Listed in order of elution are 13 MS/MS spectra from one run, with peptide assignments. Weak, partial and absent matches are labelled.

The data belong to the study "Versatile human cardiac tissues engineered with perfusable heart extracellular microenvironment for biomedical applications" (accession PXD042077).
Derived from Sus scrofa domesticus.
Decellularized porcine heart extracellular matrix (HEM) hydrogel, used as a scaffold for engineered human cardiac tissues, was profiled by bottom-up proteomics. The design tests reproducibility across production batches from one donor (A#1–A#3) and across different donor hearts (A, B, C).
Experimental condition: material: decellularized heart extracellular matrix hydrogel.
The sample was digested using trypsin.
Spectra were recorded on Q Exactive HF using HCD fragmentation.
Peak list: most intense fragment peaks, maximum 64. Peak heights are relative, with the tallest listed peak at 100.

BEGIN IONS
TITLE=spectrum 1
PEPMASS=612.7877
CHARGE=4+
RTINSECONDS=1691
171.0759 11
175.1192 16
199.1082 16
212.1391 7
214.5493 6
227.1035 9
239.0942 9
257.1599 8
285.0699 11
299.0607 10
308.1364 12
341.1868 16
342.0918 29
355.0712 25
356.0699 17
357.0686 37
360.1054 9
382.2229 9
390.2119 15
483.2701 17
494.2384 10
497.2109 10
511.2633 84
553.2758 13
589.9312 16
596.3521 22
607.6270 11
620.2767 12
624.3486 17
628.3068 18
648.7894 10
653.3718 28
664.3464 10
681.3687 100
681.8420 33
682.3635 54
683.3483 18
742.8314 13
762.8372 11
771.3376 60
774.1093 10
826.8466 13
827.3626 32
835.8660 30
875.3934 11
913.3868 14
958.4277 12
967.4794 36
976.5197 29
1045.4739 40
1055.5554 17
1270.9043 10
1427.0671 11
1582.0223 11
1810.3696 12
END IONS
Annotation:
- 175.1192: y_1 +R
- 390.2119: y_3 +SQ
- 553.2758: y_4 +Y
- 958.4277: y_7 +YNQ
- 1045.4739: y_8 +S
- 620.2767: y_9++ +H[Carbamidomethyl]
- 648.7894: y_10++ +G
- 742.8314: y_12++ +ST
- 771.3376: y_13++ +G
- 835.8660: y_14++ +E
- 382.2229: b_4
- 511.2633: b_5 +E
- 624.3486: b_6 +L
- 681.3687: b_7 +G
- 341.1868: b_7++
- 589.9312: b_17+++
- 762.8372: y_13-NH3++
- 826.8466: y_14-H2O++
- 827.3626: y_14-NH3++
- 494.2384: b_5-NH3
- 664.3464: b_7-NH3
- 875.3934: b_17-H2O++
- 483.2701: a_5
- 596.3521: a_6
- 653.3718: a_7
- 199.1082: PE-CO internal
- 227.1035: PE internal
Interpretation: RPGAELGPEGSTGH[Carbamidomethyl]SYNQYSQR (strong)

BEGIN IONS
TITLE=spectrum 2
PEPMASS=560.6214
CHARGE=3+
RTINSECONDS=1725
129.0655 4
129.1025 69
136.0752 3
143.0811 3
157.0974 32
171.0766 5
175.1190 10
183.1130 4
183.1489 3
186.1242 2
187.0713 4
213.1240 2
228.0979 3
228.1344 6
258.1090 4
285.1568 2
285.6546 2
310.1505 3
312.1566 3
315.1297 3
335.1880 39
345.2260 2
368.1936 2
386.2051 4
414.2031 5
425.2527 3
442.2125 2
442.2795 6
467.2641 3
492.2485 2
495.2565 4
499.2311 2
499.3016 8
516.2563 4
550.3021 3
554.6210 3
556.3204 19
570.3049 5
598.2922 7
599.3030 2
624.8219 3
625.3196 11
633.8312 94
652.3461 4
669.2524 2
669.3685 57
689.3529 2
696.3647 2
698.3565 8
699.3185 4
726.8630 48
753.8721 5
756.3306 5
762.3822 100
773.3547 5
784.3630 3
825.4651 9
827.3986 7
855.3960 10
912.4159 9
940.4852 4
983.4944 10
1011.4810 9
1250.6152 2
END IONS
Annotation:
- 175.1190: y_1 +R
- 345.2260: y_3 +GL
- 442.2795: y_4 +P
- 499.3016: y_5 +G
- 556.3204: y_6 +G
- 669.3685: y_7 +P[Oxidation]
- 335.1880: y_7++
- 825.4651: y_9 +GV
- 940.4852: y_10 +D
- 633.8312: y_13++ +P[Oxidation]GR
- 698.3565: y_14++ +E
- 726.8630: y_15++ +G
- 762.3822: y_16++ +A
- 157.0974: b_2 +GV
- 228.1344: b_3 +A
- 285.1568: b_4 +G
- 414.2031: b_5 +E
- 855.3960: b_9
- 912.4159: b_10 +G
- 1011.4810: b_11 +V
- 425.2527: y_4-NH3
- 652.3461: y_7-NH3
- 624.8219: y_13-H2O++
- 625.3196: y_13-NH3++
- 689.3529: y_14-H2O++
- 753.8721: y_16-NH3++
- 129.1025: a_2
- 386.2051: a_5
- 827.3986: a_9
- 983.4944: a_11
- 554.6210: parent-H2O+++
- 129.0655: AG internal
- 143.0811: P[Oxidation]G-CO internal
- 171.0766: P[Oxidation]G internal
- 187.0713: GE internal
- 213.1240: VP[Oxidation] internal
- 228.0979: P[Oxidation]GG internal
- 258.1090: AGE internal
- 495.2565: P[Oxidation]GGPGL internal
- 598.2922: P[Oxidation]GRDGV internal
Interpretation: GVAGEP[Oxidation]GRDGVP[Oxidation]GGPGLR (moderate)

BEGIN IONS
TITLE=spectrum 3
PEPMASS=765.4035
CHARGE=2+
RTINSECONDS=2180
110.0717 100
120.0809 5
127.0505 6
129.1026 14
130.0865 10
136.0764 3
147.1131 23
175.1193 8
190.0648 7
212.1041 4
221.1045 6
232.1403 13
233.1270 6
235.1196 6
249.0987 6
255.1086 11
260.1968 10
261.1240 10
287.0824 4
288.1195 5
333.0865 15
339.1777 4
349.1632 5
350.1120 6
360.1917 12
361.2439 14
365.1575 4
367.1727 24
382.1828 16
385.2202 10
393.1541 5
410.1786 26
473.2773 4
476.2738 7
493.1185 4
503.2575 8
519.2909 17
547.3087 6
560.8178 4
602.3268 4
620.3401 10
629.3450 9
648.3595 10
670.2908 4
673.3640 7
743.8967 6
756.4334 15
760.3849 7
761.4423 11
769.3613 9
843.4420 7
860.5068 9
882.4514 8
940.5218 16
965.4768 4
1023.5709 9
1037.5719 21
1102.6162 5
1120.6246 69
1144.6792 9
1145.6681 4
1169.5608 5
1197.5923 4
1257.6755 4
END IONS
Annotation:
- 147.1131: y_1 +K
- 260.1968: y_2 +L
- 361.2439: y_3 +T
- 476.2738: y_4 +D
- 547.3087: y_5 +A
- 648.3595: y_6 +T
- 761.4423: y_7 +L
- 860.5068: y_8 +V
- 1023.5709: y_9 +Y
- 1120.6246: y_10 +P
- 560.8178: y_10++
- 1257.6755: y_11 +H
- 629.3450: y_11++
- 410.1786: b_3 +[Carbamyl]-TQH
- 670.2908: b_5 +PY
- 769.3613: b_6 +V
- 882.4514: b_7 +L
- 1169.5608: b_10 +TAD
- 129.1026: y_1-H2O
- 130.0865: y_1-NH3
- 1102.6162: y_10-H2O
- 620.3401: y_11-H2O++
- 255.1086: b_2-H2O
- 393.1541: b_3-NH3
- 965.4768: b_8-H2O
- 382.1828: a_3
- 233.1270: PY-CO internal
- 235.1196: HP internal
- 261.1240: PY internal
- 288.1195: TAD internal
- 360.1917: PYV internal
- 473.2773: PYVL internal
- 110.0717: imm(H)
- 136.0764: imm(Y)
Interpretation: [Carbamyl]-TQHPYVLTADTLK (strong)

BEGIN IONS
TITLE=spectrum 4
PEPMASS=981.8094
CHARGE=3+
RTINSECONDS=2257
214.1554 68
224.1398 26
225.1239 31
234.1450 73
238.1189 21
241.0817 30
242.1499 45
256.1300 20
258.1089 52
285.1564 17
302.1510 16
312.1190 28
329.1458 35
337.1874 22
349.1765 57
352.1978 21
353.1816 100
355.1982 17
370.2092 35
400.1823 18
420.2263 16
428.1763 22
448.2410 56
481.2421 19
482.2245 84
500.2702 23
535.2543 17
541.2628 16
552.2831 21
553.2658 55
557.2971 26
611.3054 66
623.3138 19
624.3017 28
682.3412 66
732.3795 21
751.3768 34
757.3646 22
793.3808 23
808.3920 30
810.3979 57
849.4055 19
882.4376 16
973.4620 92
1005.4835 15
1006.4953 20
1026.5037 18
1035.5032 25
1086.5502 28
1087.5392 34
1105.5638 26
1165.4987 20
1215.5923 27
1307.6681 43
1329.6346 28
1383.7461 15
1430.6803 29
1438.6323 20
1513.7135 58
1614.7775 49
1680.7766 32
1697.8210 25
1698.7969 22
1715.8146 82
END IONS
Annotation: none
Interpretation: unknown

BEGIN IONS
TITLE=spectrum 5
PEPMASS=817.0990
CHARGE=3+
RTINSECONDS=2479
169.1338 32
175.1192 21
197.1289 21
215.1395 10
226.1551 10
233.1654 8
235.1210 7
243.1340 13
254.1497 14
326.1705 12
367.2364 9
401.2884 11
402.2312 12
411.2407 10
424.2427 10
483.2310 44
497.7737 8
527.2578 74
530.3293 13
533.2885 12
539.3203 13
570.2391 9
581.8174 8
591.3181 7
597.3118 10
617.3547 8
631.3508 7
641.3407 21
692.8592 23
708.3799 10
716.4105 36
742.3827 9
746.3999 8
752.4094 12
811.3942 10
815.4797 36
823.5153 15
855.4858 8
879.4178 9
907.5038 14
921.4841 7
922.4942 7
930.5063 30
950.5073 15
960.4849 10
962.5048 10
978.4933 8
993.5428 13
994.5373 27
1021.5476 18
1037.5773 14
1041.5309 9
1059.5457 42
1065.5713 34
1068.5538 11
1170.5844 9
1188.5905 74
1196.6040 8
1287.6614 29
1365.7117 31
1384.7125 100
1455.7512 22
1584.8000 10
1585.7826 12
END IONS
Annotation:
- 175.1192: y_1 +R
- 401.2884: y_3 +IL
- 530.3293: y_4 +E
- 716.4105: y_5 +W
- 815.4797: y_6 +V
- 930.5063: y_7 +D
- 1059.5457: y_8 +E
- 1188.5905: y_9 +E
- 1287.6614: y_10 +V
- 1384.7125: y_11 +P
- 692.8592: y_11++
- 1455.7512: y_12 +A
- 1584.8000: y_13 +E
- 527.2578: b_4
- 752.4094: b_6 +PK
- 994.5373: b_8 +LE
- 497.7737: b_8++
- 1065.5713: b_9 +A
- 533.2885: b_9++
- 581.8174: b_10++ +P
- 631.3508: b_11++ +V
- 960.4849: b_16++
- 1041.5309: y_8-H2O
- 1170.5844: y_9-H2O
- 424.2427: b_7-H2O++
- 1037.5773: a_9
- 169.1338: PV-CO internal
- 197.1289: PV internal
- 215.1395: LE-CO internal
- 226.1551: PK internal
- 243.1340: LE internal
- 326.1705: PVE internal
- 539.3203: PKLEA internal
- 570.2391: PVEED internal
Interpretation: [Carbamidomethyl]-TPRDPKLEAPVEEDVWEILR (moderate)

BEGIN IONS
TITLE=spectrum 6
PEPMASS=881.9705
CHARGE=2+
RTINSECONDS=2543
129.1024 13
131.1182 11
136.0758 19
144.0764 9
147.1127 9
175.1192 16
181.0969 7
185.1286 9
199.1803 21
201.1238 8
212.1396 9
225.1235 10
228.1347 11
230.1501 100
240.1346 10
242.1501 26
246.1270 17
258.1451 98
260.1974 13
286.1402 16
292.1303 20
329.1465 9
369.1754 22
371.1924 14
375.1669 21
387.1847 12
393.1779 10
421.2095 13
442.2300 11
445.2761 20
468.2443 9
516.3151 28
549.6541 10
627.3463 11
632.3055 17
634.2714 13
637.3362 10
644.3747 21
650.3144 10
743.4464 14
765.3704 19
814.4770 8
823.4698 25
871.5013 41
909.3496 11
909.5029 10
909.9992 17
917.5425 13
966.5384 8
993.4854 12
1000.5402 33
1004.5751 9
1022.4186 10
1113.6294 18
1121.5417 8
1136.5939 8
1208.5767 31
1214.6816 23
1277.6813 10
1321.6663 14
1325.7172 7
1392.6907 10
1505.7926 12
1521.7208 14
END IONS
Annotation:
- 147.1127: y_1 +K
- 260.1974: y_2 +L
- 445.2761: y_4 +GQ
- 516.3151: y_5 +A
- 644.3747: y_6 +Q
- 743.4464: y_7 +V
- 814.4770: y_8 +A
- 871.5013: y_9 +G
- 1000.5402: y_10 +E
- 1113.6294: y_11 +L
- 1214.6816: y_12 +T
- 1505.7926: y_14 +YQ
- 258.1451: b_2 +[Carbamidomethyl]-SI
- 421.2095: b_3 +Y
- 650.3144: b_5 +QT
- 129.1024: y_1-H2O
- 627.3463: y_6-NH3
- 1325.7172: y_13-NH3
- 240.1346: b_2-H2O
- 632.3055: b_5-H2O
- 230.1501: a_2
- 228.1347: VQ internal
- 242.1501: QL internal
- 292.1303: YQ internal
- 371.1924: LEGA internal
- 375.1669: YQT-H2O internal
- 393.1779: YQT internal
- 136.0758: imm(Y)
Interpretation: [Carbamidomethyl]-SIYQTLEGAVQAGQLK (moderate)

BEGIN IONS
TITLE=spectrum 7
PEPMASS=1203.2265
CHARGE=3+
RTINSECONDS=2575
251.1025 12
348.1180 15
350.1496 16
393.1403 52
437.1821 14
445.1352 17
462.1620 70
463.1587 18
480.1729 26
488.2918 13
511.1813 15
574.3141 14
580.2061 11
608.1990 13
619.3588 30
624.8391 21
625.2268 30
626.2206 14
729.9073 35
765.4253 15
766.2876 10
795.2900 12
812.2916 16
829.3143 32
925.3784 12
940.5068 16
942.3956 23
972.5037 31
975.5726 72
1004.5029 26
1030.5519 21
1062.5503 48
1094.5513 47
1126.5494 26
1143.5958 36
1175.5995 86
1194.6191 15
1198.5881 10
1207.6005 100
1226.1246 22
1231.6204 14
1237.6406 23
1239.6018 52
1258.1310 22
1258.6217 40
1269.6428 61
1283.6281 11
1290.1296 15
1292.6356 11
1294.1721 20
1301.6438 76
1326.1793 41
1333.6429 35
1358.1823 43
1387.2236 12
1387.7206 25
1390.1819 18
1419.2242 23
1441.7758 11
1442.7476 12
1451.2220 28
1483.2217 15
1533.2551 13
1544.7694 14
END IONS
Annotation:
- 619.3588: y_5
- 975.5726: y_8 +SIR
- 488.2918: y_8++
- 574.3141: y_10++ +GD
- 624.8391: y_11++ +T
- 729.9073: y_13++ +PI
- 765.4253: y_14++ +A
- 1004.5029: y_18++
- 1126.5494: y_20++ +PM[Oxidation]
- 1239.6018: y_22++ +PE
- 1290.1296: y_23++ +T
- 1333.6429: y_24++ +S
- 1390.1819: y_25++ +L
- 1483.2217: y_26++ +W
- 393.1403: b_3 +NDY
- 480.1729: b_4 +S
- 829.3143: b_6 +YW
- 942.3956: b_7 +L
- 1441.7758: y_13-NH3
- 972.5037: y_18-CH4SO++
- 1094.5513: y_20-CH4SO++
- 1207.6005: y_22-CH4SO++
- 1301.6438: y_24-CH4SO++
- 1358.1823: y_25-CH4SO++
- 1451.2220: y_26-CH4SO++
- 462.1620: b_4-H2O
- 625.2268: b_5-H2O
- 812.2916: b_6-NH3
- 925.3784: b_7-NH3
- 437.1821: SYW internal
Interpretation: NDYSYWLSTPEPM[Oxidation]P[Oxidation]M[Oxidation]SMAPITGDSIRPFISR (very weak); else NDYSYWLSTPEPM[Oxidation]PM[Oxidation]SM[Oxidation]APITGDSIRPFISR (very weak); else NDYSYWLSTPEP[Oxidation]MP[Oxidation]M[Oxidation]SMAPITGDSIRPFISR (very weak); else NDYSYWLSTPEP[Oxidation]MPM[Oxidation]SM[Oxidation]APITGDSIRPFISR (very weak)

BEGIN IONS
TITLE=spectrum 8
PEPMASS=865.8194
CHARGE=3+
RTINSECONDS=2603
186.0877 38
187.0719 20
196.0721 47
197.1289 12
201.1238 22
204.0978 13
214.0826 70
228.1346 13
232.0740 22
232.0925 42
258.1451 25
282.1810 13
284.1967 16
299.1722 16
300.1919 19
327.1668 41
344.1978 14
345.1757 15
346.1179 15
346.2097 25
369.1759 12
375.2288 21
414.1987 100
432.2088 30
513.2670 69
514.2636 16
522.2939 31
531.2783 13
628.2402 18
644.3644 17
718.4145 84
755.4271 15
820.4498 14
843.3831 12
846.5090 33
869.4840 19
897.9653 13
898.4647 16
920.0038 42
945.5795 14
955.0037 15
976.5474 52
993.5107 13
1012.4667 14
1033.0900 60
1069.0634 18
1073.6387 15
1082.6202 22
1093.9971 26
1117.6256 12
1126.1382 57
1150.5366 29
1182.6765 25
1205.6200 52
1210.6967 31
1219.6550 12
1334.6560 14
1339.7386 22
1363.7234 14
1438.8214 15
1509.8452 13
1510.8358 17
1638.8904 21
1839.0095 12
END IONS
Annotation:
- 375.2288: y_3 +VEK
- 522.2939: y_4 +F
- 718.4145: y_6 +PV
- 846.5090: y_7 +K
- 945.5795: y_8 +V
- 1073.6387: y_9 +Q
- 1210.6967: y_10 +H
- 1339.7386: y_11 +E
- 1438.8214: y_12 +V
- 1509.8452: y_13 +A
- 755.4271: y_13++
- 1638.8904: y_14 +E
- 869.4840: y_15++ +V
- 1839.0095: y_16 +T
- 920.0038: y_16++
- 976.5474: y_17++ +L
- 1033.0900: y_18++ +I
- 1082.6202: y_19++ +V
- 1126.1382: y_20++ +S
- 1182.6765: y_21++ +I
- 232.0925: b_2 +[Carbamidomethyl]-SS
- 345.1757: b_3 +I
- 432.2088: b_4 +S
- 531.2783: b_5 +V
- 644.3644: b_6 +I
- 258.1451: y_2-H2O
- 1117.6256: y_20-NH3++
- 214.0826: b_2-H2O
- 327.1668: b_3-H2O
- 414.1987: b_4-H2O
- 513.2670: b_5-H2O
- 204.0978: a_2
- 197.1289: PV internal
- 201.1238: SI internal
- 228.1346: QV internal
- 282.1810: ISV-H2O internal
- 300.1919: ISV internal
- 344.1978: PVF internal
- 1510.8358: y_13 iso1
Interpretation: [Carbamidomethyl]-SSISVILTVEAVEHQVKPVFVEK (moderate)

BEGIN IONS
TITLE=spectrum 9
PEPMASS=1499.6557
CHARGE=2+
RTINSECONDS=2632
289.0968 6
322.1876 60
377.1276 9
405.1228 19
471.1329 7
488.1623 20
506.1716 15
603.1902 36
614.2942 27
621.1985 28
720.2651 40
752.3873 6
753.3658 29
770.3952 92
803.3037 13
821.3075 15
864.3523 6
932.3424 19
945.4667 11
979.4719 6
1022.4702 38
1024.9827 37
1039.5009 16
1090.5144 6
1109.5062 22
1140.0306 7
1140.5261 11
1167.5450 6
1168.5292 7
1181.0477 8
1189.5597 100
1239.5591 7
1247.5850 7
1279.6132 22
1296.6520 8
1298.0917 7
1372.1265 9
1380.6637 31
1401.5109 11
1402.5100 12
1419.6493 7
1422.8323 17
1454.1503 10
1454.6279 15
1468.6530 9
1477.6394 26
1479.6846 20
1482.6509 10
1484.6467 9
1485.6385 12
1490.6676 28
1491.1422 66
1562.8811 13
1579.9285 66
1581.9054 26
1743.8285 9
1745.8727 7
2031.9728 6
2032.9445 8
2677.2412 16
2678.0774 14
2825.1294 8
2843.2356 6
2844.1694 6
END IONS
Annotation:
- 322.1876: y_2 +FR
- 614.2942: y_4 +YE
- 770.3952: y_5 +R
- 1039.5009: y_8 +PGD
- 1024.9827: y_17++
- 1140.0306: y_19++ +TE
- 1189.5597: y_20++ +V
- 1419.6493: y_24++
- 405.1228: b_3 +C[Carbamidomethyl]N[Ammonia-loss]F
- 506.1716: b_4 +T
- 621.1985: b_5 +D
- 720.2651: b_6 +V
- 821.3075: b_7 +T
- 1401.5109: b_11
- 752.3873: y_5-H2O
- 753.3658: y_5-NH3
- 1022.4702: y_8-NH3
- 1109.5062: y_9-NH3
- 1279.6132: y_11-NH3
- 1380.6637: y_12-NH3
- 1743.8285: y_15-NH3
- 1181.0477: y_20-NH3++
- 488.1623: b_4-H2O
- 603.1902: b_5-H2O
- 803.3037: b_7-H2O
- 932.3424: b_8-H2O
- 377.1276: a_3
- 1491.1422: parent-NH3++
- 289.0968: C[Carbamidomethyl]Q internal
- 1140.5261: y_19++ iso1
- 1402.5100: b_11 iso1
Interpretation: C[Carbamidomethyl]N[Ammonia-loss]FTDVTEC[Carbamidomethyl]QYTVTGLSPGDRYEFR (moderate)

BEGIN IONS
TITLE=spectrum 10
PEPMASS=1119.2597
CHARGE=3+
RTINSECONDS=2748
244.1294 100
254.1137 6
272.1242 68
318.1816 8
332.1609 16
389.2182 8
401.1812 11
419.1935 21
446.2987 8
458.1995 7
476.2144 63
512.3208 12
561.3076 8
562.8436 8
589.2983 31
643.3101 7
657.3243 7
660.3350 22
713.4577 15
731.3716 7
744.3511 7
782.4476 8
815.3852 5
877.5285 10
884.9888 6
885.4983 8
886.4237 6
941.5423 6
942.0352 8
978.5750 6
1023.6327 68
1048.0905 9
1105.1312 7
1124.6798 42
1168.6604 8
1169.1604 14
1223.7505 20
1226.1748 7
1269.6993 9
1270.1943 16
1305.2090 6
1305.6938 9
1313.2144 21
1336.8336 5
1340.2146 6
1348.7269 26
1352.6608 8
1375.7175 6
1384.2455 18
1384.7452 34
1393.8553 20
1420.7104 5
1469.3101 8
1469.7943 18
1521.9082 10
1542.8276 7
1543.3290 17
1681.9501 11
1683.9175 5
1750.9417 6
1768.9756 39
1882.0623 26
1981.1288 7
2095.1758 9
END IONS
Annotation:
- 446.2987: y_4
- 713.4577: y_7 +PGI
- 1023.6327: y_10 +PGR
- 512.3208: y_10++
- 1124.6798: y_11 +T
- 562.8436: y_11++
- 1223.7505: y_12 +V
- 1336.8336: y_13 +L
- 1393.8553: y_14 +G
- 1521.9082: y_15 +Q
- 1681.9501: y_16 +C[Carbamidomethyl]
- 1768.9756: y_17 +S
- 884.9888: y_17++
- 1882.0623: y_18 +I
- 941.5423: y_18++
- 1981.1288: y_19 +V
- 2095.1758: y_20 +N
- 1048.0905: y_20++
- 1168.6604: y_22++ +QL
- 1226.1748: y_23++ +D
- 1269.6993: y_24++ +S
- 1313.2144: y_25++ +S
- 1348.7269: y_26++ +A
- 1384.2455: y_27++ +A
- 1469.3101: y_29++ +GL
- 1542.8276: y_30++ +F
- 272.1242: b_2 +[Carbamidomethyl]-DV
- 419.1935: b_3 +F
- 476.2144: b_4 +G
- 589.2983: b_5 +L
- 660.3350: b_6 +A
- 731.3716: b_7 +A
- 1340.2146: y_26-NH3++
- 254.1137: b_2-H2O
- 401.1812: b_3-H2O
- 458.1995: b_4-H2O
- 244.1294: a_2
- 561.3076: a_5
- 318.1816: FGL internal
- 389.2182: FGLA internal
- 885.4983: y_17++ iso1
- 1169.1604: y_22++ iso1
- 1270.1943: y_24++ iso1
- 1384.7452: y_27++ iso1
- 1543.3290: y_30++ iso1
Interpretation: [Carbamidomethyl]-DVFGLAASSDQLNVISC[Carbamidomethyl]QGLVTPGRPGISLVK (moderate)

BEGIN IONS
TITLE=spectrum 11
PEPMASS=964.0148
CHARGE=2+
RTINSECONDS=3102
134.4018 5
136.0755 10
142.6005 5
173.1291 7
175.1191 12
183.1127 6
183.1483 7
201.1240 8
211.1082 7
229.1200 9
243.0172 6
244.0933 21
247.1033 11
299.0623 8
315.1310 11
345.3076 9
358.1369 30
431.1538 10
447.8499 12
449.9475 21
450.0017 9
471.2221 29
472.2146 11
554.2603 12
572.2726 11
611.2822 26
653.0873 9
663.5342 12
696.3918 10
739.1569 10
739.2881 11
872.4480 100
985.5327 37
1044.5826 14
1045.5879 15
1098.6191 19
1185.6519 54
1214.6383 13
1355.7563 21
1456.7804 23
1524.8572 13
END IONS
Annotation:
- 175.1191: y_1 +R
- 872.4480: y_8
- 985.5327: y_9 +L
- 1098.6191: y_10 +L
- 1185.6519: y_11 +S
- 1355.7563: y_13 +GL
- 358.1369: b_3 +[Carbamyl]-ADQ
- 471.2221: b_4 +L
- 572.2726: b_5 +T
- 554.2603: b_5-H2O
- 611.2822: b_6-H2O
- 173.1291: LS-CO internal
- 183.1127: LS-H2O internal
- 201.1240: LS internal
- 244.0933: DQ internal
Interpretation: [Carbamyl]-ADQLTGLSLLPLSEEAAR (very weak)

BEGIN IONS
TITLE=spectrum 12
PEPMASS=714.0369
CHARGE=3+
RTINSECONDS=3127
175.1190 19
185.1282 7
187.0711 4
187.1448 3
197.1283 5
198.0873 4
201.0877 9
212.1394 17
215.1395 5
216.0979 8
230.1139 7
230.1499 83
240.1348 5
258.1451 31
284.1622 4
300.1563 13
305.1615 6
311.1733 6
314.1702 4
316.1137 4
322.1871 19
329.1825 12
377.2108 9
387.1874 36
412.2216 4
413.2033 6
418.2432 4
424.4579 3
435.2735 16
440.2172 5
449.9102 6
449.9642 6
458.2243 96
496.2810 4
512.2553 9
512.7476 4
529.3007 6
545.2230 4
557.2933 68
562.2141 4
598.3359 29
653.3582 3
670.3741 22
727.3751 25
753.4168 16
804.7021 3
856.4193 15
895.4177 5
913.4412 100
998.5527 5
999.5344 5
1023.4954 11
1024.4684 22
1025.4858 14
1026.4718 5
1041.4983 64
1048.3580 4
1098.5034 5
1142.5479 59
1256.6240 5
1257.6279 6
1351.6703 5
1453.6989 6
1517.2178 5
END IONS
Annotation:
- 175.1190: y_1 +R
- 322.1871: y_2 +F
- 435.2735: y_3 +L
- 598.3359: y_4 +Y
- 727.3751: y_5 +E
- 856.4193: y_6 +E
- 913.4412: y_7 +G
- 1041.4983: y_8 +Q
- 1142.5479: y_9 +T
- 258.1451: b_2 +[Carbamidomethyl]-SL
- 387.1874: b_3 +E
- 458.2243: b_4 +A
- 557.2933: b_5 +V
- 670.3741: b_6 +I
- 998.5527: b_9 +TNL
- 305.1615: y_2-NH3
- 418.2432: y_3-NH3
- 1023.4954: y_8-H2O
- 1024.4684: y_8-NH3
- 1351.6703: y_11-H2O
- 1453.6989: y_12-NH3
- 240.1348: b_2-H2O
- 440.2172: b_4-H2O
- 753.4168: b_7-H2O
- 230.1499: a_2
- 529.3007: a_5
- 187.0711: GE internal
- 187.1448: IT-CO internal
- 197.1283: IT-H2O internal
- 198.0873: TN-H2O internal
- 201.0877: EA internal
- 215.1395: IT internal
- 216.0979: TN internal
- 230.1139: TQ internal
- 300.1563: EAV internal
- 311.1733: ITN-H2O internal
- 314.1702: LEA internal
- 316.1137: GEE internal
- 329.1825: ITN internal
Interpretation: [Carbamidomethyl]-SLEAVITNLTQGEEYLFR (moderate)

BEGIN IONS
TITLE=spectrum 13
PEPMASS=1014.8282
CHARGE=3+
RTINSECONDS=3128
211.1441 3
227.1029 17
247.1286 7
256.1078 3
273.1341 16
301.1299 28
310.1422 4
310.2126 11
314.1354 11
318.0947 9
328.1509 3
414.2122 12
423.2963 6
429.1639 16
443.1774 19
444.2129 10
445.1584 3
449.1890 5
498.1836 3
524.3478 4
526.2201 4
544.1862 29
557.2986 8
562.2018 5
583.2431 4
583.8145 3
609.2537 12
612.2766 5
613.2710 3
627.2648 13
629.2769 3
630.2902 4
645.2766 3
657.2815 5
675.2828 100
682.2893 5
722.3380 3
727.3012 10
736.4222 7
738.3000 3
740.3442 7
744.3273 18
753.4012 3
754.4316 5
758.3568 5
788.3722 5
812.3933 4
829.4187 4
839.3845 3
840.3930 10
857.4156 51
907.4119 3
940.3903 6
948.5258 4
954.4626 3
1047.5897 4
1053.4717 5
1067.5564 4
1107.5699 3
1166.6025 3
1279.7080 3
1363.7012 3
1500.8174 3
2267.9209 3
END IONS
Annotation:
- 247.1286: y_2 +DL
- 449.1890: y_4 +SD
- 675.2828: y_6 +PE
- 788.3722: y_7 +I
- 301.1299: b_2 +[Carbamidomethyl]-GW
- 414.2122: b_3 +I
- 630.2902: b_5 +SE
- 744.3273: b_6 +N
- 857.4156: b_7 +I
- 954.4626: b_8 +P
- 1067.5564: b_9 +I
- 1166.6025: b_10 +V
- 1279.7080: b_11 +I
- 657.2815: y_6-H2O
- 612.2766: b_5-H2O
- 727.3012: b_6-NH3
- 840.3930: b_7-NH3
- 273.1341: a_2
- 829.4187: a_7
- 211.1441: IP internal
- 227.1029: EP internal
- 310.1422: TEP-H2O internal
- 310.2126: PIV internal
- 314.1354: PES internal
- 318.0947: SDD internal
- 328.1509: TEP internal
- 423.2963: IPIV internal
- 429.1639: PESD internal
- 443.1774: PTED internal
- 524.3478: PIVIT internal
- 544.1862: PESDD internal
- 645.2766: PTEDTT internal
Interpretation: [Carbamidomethyl]-GWISENIPIVITTEPTEDTTIPESDDL (moderate)